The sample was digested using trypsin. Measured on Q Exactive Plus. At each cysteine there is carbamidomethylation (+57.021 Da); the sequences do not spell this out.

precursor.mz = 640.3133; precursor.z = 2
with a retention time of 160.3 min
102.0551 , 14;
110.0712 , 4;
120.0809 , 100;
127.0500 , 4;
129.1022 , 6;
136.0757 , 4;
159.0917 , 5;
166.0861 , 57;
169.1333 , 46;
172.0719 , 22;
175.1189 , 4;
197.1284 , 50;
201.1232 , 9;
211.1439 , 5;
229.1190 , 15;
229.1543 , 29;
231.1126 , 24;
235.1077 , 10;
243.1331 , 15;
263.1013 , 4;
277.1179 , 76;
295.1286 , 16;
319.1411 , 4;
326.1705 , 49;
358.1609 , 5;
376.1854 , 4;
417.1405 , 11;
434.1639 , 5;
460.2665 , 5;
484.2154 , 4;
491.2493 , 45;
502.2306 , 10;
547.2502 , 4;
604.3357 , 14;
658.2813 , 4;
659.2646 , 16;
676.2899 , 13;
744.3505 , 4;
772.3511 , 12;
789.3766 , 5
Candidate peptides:
1. GNFDLEIPVEF: confident
PTMs: none
Share of listed intensity explained: 86%
Bonds covered: 8 of 10
Cleavage: one end was not made by the enzyme
Order not fixed by the main ion series: G1-N2, P8-V9
Marked peaks:
102.0551	imm E
120.0809	imm F
166.0861	y1
169.1333	PV-CO internal
172.0719	b2
197.1284	PV internal
201.1232	DL-CO internal
211.1439	IP internal
229.1190	DL internal
235.1077	FD-CO internal
243.1331	LE internal
263.1013	FD internal
277.1179	y2-H2O
295.1286	y2
319.1411	b3
326.1705	PVE internal
358.1609	DLE internal
376.1854	y3-H2O
417.1405	b4-NH3
434.1639	b4
491.2493	y4
547.2502	b5
604.3357	y5
658.2813	b6-H2O
659.2646	b6-NH3
676.2899	b6
772.3511	b7-NH3
789.3766	b7